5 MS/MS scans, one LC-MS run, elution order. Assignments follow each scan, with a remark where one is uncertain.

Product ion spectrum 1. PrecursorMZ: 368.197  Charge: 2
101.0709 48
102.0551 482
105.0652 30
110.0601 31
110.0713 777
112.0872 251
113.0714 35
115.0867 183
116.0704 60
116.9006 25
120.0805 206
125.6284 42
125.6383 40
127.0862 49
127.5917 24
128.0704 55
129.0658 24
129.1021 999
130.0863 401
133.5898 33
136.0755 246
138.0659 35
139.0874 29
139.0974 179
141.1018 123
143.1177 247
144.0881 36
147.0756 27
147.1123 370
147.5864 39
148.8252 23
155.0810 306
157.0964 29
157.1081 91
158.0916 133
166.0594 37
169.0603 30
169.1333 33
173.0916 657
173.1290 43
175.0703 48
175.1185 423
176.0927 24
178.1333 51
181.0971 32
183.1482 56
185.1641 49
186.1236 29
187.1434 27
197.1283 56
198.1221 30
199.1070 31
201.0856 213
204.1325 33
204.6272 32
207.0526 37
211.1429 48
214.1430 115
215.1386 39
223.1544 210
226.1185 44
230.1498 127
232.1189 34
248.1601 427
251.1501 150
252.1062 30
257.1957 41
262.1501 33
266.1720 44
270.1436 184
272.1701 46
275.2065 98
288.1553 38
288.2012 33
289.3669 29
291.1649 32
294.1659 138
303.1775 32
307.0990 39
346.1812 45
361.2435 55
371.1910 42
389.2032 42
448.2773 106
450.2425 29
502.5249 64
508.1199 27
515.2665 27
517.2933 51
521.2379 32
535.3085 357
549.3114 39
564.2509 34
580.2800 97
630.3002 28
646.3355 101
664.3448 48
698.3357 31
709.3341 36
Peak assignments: 147.1123 [y1], 248.1601 [y2], 361.2435 [y3], 448.2773 [y4], 535.3085 [y5], 664.3448 [y6], 201.0856 [b2], 129.1021 [y1-H2O], 130.0863 [y1-NH3], 230.1498 [y2-H2O], 517.2933 [y5-H2O], 646.3355 [y6-H2O], 173.0916 [a2], 270.1436 [int SSL-H2O], 288.1553 [int SSL], 389.2032 [int SSLT], 102.0551 [E immonium]
Peptide call: AESSLTK
Match confidence: 99%
Next best: n/a

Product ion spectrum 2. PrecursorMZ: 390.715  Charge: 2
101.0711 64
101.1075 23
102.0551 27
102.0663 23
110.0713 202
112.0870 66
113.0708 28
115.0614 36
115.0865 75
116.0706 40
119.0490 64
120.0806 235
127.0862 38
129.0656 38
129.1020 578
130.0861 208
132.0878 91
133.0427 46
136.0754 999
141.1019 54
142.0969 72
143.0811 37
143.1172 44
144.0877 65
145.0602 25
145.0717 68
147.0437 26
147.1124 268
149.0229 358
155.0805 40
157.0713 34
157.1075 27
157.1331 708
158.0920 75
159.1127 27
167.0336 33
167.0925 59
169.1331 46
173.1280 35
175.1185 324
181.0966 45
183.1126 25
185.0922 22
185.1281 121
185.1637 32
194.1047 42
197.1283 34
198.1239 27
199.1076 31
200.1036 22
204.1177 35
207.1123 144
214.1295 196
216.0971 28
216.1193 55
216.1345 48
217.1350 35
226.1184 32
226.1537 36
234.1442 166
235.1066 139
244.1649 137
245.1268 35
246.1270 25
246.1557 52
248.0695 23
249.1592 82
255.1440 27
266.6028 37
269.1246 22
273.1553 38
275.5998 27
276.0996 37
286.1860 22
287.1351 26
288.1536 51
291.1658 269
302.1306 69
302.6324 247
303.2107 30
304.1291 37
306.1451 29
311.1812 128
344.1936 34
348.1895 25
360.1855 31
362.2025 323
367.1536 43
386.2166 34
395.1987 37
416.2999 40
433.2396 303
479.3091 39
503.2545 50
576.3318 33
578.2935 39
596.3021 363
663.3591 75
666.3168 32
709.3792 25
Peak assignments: 147.1124 [y1], 234.1442 [y2], 291.1658 [y3], 362.2025 [y4], 433.2396 [y5], 596.3021 [y6], 709.3792 [y7], 185.1281 [b2], 348.1895 [b3], 129.1020 [y1-H2O], 130.0861 [y1-NH3], 216.1345 [y2-H2O], 273.1553 [y3-H2O], 344.1936 [y4-H2O], 578.2935 [y6-H2O], 157.1331 [a2], 101.0711 [int AG-CO], 115.0865 [int AA-CO], 129.0656 [int AG], 143.0811 [int AA], 145.0602 [int GS], 200.1036 [int AAG], 207.1123 [int YA-CO], 216.0971 [int AGS], 235.1066 [int YA], 287.1351 [int AAGS], 306.1451 [int YAA], 101.1075 [K immonium], 136.0754 [Y immonium]
Peptide call: ALYAAGSK
Match confidence: 99%
Next best: n/a

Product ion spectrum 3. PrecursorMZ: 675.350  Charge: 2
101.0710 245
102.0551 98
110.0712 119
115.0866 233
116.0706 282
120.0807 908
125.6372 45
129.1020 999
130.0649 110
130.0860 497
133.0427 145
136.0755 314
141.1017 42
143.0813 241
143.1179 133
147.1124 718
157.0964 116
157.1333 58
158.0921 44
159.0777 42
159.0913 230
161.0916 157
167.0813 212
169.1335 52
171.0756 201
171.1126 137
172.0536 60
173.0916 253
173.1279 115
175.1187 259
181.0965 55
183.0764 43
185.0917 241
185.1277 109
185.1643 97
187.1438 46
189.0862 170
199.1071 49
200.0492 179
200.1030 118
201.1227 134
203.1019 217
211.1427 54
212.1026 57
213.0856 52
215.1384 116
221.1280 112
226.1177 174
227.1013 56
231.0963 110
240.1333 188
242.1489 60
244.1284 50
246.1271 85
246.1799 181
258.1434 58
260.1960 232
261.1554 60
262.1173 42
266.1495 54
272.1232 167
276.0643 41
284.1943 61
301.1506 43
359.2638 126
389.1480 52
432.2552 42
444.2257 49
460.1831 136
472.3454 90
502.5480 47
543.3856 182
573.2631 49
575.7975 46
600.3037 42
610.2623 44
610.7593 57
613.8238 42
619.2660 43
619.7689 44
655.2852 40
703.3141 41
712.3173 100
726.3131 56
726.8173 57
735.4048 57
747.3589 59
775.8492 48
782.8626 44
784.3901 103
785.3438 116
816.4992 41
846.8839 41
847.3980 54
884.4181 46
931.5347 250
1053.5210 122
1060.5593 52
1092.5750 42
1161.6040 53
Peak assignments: 147.1124 [y1], 260.1960 [y2], 359.2638 [y3], 472.3454 [y4], 543.3856 [y5], 816.4992 [y7], 931.5347 [y8], 1060.5593 [y9], 1161.6040 [y10], 189.0862 [b2], 129.1020 [y1-H2O], 130.0860 [y1-NH3], 171.0756 [b2-H2O], 272.1232 [b3-H2O], 161.0916 [a2], 284.1943 [int ALV], 389.1480 [int DC[Carbamidomethyl]I], 460.1831 [int DC[Carbamidomethyl]IA], 102.0551 [E immonium], 133.0427 [C(cam) immonium]
Peptide call: STTEDC[Carbamidomethyl]IALVLK
Match confidence: 99%
Next best: n/a

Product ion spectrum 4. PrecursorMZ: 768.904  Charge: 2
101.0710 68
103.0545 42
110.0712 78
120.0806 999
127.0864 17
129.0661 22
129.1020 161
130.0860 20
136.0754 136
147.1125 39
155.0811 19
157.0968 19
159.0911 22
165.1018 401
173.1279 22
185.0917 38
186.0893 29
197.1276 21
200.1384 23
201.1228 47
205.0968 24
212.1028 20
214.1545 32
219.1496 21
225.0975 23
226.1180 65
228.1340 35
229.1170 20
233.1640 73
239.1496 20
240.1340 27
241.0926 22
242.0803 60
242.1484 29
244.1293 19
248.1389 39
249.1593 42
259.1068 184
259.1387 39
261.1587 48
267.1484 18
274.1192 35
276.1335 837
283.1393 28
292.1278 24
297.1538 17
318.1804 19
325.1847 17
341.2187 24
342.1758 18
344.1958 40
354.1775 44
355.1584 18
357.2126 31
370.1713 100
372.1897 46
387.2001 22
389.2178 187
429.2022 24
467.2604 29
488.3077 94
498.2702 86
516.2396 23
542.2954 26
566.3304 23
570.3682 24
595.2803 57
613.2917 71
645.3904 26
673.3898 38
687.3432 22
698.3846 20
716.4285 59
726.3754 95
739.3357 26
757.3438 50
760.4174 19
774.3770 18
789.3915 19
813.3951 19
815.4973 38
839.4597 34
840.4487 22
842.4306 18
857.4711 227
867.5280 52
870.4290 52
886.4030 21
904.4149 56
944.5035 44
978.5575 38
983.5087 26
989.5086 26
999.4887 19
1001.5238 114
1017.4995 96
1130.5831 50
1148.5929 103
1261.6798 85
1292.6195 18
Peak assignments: 488.3077 [y4], 673.3898 [y6], 760.4174 [y7], 857.4711 [y8], 944.5035 [y9], 1001.5238 [y10], 1148.5929 [y11], 1261.6798 [y12], 276.1335 [b2], 389.2178 [b3], 1292.6195 [b12], 839.4597 [y8-H2O], 840.4487 [y8-NH3], 983.5087 [y10-H2O], 1130.5831 [y11-H2O], 259.1068 [b2-NH3], 372.1897 [b3-NH3], 904.4149 [b9-NH3], 248.1389 [a2], 157.0968 [int SP-CO], 185.0917 [int SP], 201.1228 [int DL-CO], 205.0968 [int FG], 214.1545 [int QL-CO], 229.1170 [int DL], 233.1640 [int LF-CO], 242.1484 [int QL], 244.1293 [int KD], 261.1587 [int LF], 274.1192 [int FGS-H2O], 292.1278 [int FGS], 318.1804 [int LFG], 357.2126 [int KDL], 370.1713 [int PSGQ], 498.2702 [int PSGQK], 613.2917 [int PSGQKD], 101.0710 [Q immonium], 120.0806 [F immonium]
Peptide call: FQLFGSPSGQKDLL
Match confidence: 99%
Next best: n/a

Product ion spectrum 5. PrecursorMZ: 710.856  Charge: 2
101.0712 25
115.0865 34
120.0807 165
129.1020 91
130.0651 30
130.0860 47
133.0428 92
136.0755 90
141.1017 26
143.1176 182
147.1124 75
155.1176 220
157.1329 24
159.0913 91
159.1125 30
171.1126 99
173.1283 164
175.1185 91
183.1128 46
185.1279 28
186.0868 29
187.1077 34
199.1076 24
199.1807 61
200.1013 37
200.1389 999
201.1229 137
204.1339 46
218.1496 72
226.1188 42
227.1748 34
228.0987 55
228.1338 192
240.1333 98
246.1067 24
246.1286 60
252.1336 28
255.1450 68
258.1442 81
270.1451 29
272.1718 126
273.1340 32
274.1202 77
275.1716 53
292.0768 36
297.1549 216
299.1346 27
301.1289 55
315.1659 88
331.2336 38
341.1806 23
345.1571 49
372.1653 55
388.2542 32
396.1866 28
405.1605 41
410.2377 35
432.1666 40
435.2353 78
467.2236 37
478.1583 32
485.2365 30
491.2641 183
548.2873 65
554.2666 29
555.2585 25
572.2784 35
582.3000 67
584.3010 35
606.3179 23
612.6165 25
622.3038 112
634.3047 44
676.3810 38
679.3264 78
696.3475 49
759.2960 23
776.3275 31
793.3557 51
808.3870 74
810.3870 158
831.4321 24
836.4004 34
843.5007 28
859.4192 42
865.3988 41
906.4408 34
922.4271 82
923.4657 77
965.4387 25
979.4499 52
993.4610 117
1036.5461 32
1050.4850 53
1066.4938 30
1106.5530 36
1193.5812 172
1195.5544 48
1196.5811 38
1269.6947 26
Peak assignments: 147.1124 [y1], 218.1496 [y2], 331.2336 [y3], 491.2641 [y4], 622.3038 [y5], 808.3870 [y6], 922.4271 [y7], 993.4610 [y8], 1106.5530 [y9], 1193.5812 [y10], 228.1338 [b2], 315.1659 [b3], 129.1020 [y1-H2O], 130.0860 [y1-NH3], 201.1229 [y2-NH3], 396.1866 [y6-NH3++], 297.1549 [b3-H2O], 410.2377 [b4-H2O], 200.1389 [a2], 345.1571 [int C[Carbamidomethyl]LA], 372.1653 [int ANW], 405.1605 [int MC[Carbamidomethyl]L], 432.1666 [int NWM], 478.1583 [int WMC[Carbamidomethyl]], 133.0428 [C(cam) immonium], 159.0913 [W immonium]
Peptide call: [Carbamidomethyl]-GISLANWMC[Carbamidomethyl]LAK
Match confidence: 70%
Next best: n/a

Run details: Species in the dataset: Mycobacterium tuberculosis and Homo sapiens. Proteins digested by filter-aided sample preparation (FASP) with trypsin; shotgun LC-MS/MS on an Ultimate 3000 nano-LC coupled to a Q Exactive mass spectrometer, data-dependent acquisition. Recorded for this sample: extract: FASP tryptic digest. Enzyme used for proteolysis: trypsin. Peptides were fragmented with HCD and the spectra were recorded on Q Exactive.